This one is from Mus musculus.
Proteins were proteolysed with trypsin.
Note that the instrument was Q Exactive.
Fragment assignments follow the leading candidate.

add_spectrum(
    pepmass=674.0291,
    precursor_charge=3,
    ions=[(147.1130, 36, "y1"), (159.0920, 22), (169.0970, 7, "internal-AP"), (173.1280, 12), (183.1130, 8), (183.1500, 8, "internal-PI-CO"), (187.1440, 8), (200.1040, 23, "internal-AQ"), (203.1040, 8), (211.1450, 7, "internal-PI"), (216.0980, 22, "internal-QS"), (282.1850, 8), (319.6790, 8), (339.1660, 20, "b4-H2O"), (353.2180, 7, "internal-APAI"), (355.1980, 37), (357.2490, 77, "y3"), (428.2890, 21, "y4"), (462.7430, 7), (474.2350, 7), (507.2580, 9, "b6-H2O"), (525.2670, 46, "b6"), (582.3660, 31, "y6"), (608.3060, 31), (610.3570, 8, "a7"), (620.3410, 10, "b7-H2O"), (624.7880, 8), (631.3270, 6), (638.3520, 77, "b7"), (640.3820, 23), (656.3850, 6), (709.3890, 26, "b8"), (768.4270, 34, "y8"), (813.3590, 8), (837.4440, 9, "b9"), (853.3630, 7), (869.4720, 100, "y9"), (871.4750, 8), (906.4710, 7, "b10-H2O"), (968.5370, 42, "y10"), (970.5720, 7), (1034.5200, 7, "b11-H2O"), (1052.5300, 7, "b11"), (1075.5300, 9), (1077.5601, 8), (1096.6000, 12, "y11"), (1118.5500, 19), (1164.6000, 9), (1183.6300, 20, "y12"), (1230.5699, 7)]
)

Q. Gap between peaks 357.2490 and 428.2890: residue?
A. The gap comes to 71.0400. The residue that fits is alanine (A), residue mass 71.0371.

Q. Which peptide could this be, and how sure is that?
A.
  PTSAPAIAQSQVTEGPGAPIK (confidence 0.99)

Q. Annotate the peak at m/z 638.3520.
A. Ion b7 is the peak at m/z 638.3520: the first 7 residues (PTSAPAI), charge 1+.

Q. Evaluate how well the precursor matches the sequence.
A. The m/z calculates to 674.0285, so the error is +0.9 ppm.